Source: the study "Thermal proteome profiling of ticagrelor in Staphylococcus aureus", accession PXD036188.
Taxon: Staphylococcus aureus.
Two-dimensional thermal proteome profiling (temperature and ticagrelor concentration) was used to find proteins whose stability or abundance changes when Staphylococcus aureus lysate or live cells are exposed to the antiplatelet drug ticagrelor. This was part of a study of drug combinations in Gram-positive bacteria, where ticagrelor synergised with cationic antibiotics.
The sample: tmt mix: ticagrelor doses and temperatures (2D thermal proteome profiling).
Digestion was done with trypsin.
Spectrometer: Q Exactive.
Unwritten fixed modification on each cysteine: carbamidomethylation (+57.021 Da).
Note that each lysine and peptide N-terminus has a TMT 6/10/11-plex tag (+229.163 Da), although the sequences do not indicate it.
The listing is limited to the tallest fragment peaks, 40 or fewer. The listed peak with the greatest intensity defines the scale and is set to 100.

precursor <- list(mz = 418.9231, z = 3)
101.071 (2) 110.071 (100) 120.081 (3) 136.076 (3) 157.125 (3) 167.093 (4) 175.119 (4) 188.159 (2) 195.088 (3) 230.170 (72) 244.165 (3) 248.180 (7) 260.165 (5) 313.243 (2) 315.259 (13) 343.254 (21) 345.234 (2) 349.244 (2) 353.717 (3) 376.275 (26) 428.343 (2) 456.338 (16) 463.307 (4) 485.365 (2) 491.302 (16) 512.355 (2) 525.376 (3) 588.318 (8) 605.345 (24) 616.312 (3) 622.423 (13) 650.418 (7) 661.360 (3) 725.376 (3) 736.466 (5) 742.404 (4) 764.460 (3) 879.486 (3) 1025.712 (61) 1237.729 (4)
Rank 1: IIGHNDK [0.99]
Chemical formula: C50[13C]8H97N13[15N]2O15 | Error: -1.8 ppm | Explained intensity: 74% | Cleavages seen: 6 of 6 | Protein: Conserved virulence factor B (cvfB, Q99U93) | Protein positions: 205-211 | Precursor neutral mass: 1253.747 Da | Residues the ladder does not order: none
Fragment ions: 110.07 = immonium H; 167.09 = internal-GH-CO; 195.09 = internal-GH; 230.17 = cleaved tag; 315.26 = a1; 343.25 = b1; 376.28 = y1; 428.34 = a2; 456.34 = b2; 485.37 = a3; 491.30 = y2; 588.32 = y3-NH3; 605.35 = y3; 622.42 = a4; 650.42 = b4; 725.38 = y4-NH3; 736.47 = a5; 742.40 = y4; 764.46 = b5; 879.49 = b6